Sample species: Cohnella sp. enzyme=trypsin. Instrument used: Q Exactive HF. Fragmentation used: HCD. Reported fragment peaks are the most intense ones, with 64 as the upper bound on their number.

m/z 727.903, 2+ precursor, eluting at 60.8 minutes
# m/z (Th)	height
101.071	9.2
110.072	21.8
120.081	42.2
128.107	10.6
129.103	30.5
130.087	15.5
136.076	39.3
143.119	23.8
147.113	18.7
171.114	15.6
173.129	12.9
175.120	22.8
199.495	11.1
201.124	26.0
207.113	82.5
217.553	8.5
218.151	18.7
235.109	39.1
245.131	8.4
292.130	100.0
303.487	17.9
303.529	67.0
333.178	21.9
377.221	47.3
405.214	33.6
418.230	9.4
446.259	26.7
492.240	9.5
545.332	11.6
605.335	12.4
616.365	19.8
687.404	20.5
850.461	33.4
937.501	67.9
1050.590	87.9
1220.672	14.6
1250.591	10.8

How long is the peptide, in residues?
Residue count: 14.

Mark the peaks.
120.081 F immonium, 129.103 y1-H2O, 130.087 y1-NH3, 136.076 Y immonium, 143.119 internal GI-CO, 147.113 y1, 171.114 internal GI, 201.124 y2-NH3, 207.113 a2, 218.151 y2, 235.109 b2, 292.130 b3, 333.178 y3, 377.221 a4, 405.214 b4, 446.259 y4, 545.332 y5, 605.335 b6, 616.365 y6, 687.404 y7, 850.461 y8, 937.501 y9, 1050.590 y10, 1220.672 y12

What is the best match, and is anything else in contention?
* SFGILSYAAVIDAK (confidence 99%)

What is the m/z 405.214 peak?
The signal at m/z 405.214 corresponds to b4, namely the first 4 residues (SFGI), charge 1+.

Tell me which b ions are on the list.
b2, b3, b4 and b6.